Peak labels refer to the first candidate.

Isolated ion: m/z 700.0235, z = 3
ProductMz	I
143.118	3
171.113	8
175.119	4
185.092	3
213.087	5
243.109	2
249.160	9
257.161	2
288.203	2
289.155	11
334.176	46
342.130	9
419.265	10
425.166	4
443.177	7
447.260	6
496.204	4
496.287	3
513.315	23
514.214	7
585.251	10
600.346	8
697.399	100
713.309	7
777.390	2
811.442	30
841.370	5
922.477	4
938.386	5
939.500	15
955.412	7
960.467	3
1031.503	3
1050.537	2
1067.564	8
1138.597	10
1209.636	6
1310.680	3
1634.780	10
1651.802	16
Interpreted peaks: y1+ 175.119; y2+ 288.203; y4+ 513.315; y4++ 257.161; y5+ 600.346; y6+ 697.399; y7+ 811.442; y8+ 939.500; y9+ 1067.564; y10+ 1138.597; y11+ 1209.636; y12+ 1310.680; y15+ 1651.802; b2+ 171.113; b3+ 334.176; b4+ 447.260; b9+ 960.467; b10+ 1031.503; y4-NH3+ 496.287; y8-NH3+ 922.477; y9-NH3+ 1050.537; y15-NH3+ 1634.780; a2+ 143.118; a4+ 419.265; int PS 185.092; int PD 213.087; int QN 243.109; int PDE 342.130; int PDET 443.177; int PDETA 514.214; int PDETAA 585.251
Rank 1: VAYIPDETAAQQNPSPQLR
Posterior probability: 0.99
Error: -0.2 ppm
Intensity explained: 87%
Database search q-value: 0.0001
Protein: Insulin-like growth factor 2 mRNA-binding protein 3 (Igf2bp3, Q9CPN8)
Taxon: Mus musculus
Precursor neutral mass: 2097.049 Da
Order not shown by the fragments: V1-A2, P5-E7, P16-Q17

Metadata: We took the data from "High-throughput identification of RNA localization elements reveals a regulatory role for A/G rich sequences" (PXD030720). Sample from Mus musculus. Proteins were subjected to digestion with trypsin. The spectra were recorded on Q Exactive HF. Note that fragments of known charge are reported as if singly charged.